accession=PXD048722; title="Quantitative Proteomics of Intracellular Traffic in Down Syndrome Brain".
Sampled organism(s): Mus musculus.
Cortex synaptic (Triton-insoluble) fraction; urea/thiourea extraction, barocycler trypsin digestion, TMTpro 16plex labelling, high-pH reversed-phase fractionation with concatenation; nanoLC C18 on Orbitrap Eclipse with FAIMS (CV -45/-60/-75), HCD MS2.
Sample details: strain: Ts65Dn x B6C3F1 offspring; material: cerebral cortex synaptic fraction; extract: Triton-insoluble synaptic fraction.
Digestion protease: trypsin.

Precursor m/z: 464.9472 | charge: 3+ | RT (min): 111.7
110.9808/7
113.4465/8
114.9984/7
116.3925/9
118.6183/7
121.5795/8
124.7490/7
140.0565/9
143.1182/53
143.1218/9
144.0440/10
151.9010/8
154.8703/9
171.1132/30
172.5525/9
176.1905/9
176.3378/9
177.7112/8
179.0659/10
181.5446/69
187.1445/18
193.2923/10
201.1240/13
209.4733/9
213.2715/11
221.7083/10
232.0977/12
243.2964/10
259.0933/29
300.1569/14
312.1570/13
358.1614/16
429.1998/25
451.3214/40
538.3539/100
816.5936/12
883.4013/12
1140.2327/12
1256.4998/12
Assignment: AVEEVITISK[TMTpro] (confident)
Precursor mass error: +0.1 ppm | Bond coverage: 5 of 9 | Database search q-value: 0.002 | Protein match: Neurofilament medium polypeptide (Nefm, P08553) | Observed mass: 1391.820 Da | Order not fixed by the main ion series: A1-V2, V5-I8
What each peak is: 538.3539 y2, 143.1182 a2, 451.3214 y1, 171.1132 b2, 429.1998 b4, 358.1614 int(VEE), 300.1569 b3